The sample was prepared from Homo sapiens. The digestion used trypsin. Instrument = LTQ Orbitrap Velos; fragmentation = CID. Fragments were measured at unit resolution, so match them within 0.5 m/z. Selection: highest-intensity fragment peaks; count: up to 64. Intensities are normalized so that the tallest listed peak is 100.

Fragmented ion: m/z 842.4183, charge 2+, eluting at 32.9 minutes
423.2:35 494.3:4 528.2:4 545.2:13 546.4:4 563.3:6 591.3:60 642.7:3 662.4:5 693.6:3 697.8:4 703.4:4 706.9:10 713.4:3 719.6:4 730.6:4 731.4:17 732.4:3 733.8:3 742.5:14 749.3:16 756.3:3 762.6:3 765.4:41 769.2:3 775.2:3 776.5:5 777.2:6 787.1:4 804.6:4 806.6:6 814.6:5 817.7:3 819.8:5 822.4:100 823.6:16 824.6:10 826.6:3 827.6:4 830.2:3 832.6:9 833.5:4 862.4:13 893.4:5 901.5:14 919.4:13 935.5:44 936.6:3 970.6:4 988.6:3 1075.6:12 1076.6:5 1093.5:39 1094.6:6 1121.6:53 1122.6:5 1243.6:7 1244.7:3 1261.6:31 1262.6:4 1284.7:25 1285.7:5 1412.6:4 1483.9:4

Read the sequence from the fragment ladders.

The 2+ precursor at m/z 842.4183 corresponds to a neutral mass of 1682.822 Da.

y fragments, read from the C-terminus, starting with one water and one proton (19.018):
y ion 423.2: +404.2 = an unresolved gap
y ion 494.3: +71.1 = A
y ion 591.3: +97.0 = P
y ion 765.4: +174.1 = C(+71.04)
y ion 822.4: +57.0 = G
y ion 935.5: +113.1 = L/I
y ion 1121.6: +186.1 = W
y ion 1284.7: +163.1 = Y
y ion 1412.6: +127.9 = K/Q
y ion 1483.9: +71.3 = A
Gap from the last y ion to MH+: 199.9 = possibly A + E, or L/I + S, or T + V

b ions in order from the N-terminus, measured from a proton (1.007):
b ion 563.3: +562.3 = an unresolved gap
b ion 749.3: +186.0 = W
b ion 862.4: +113.1 = L/I
b ion 919.4: +57.0 = G
b ion 1093.5: +174.1 = C(+71.04)
b ion 1261.6: +168.1 = possibly A + P
Spacing between the final b ion and MH+ minus water: 404.2 = an unresolved gap

Reading, N- to C-terminus: [199.9]A(K/Q)YWLGC[Propionamide]PA[404.2] (unresolved stretches are given as masses). L = Leu or Ile.

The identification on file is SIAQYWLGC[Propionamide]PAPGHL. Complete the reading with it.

Gap 199.9 -> SI (200.116)
Gap 404.2 -> PGHL (404.217)
Calculated mass 1682.824 Da; observed 1682.822 Da.

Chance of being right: 0.99
Marked peaks: {"822.4": "y8", "591.3": "y6", "1121.6": "y10", "935.5": "y9", "765.4": "y7", "1093.5": "b9", "423.2": "y4", "1261.6": "b11", "1284.7": "y11", "731.4": "b6-H2O", "749.3": "b6", "742.5": "y13++", "901.5": "b8-H2O", "862.4": "b7", "545.2": "b5-H2O", "919.4": "b8", "1075.6": "b9-H2O", "706.9": "y12++", "1243.6": "b11-H2O", "563.3": "b5", "1094.6": "b9 isotope", "1122.6": "y10 isotope", "1285.7": "y11 isotope", "1262.6": "b11 isotope", "494.3": "y5", "1483.9": "y13", "1412.6": "y12", "936.6": "y9 isotope"}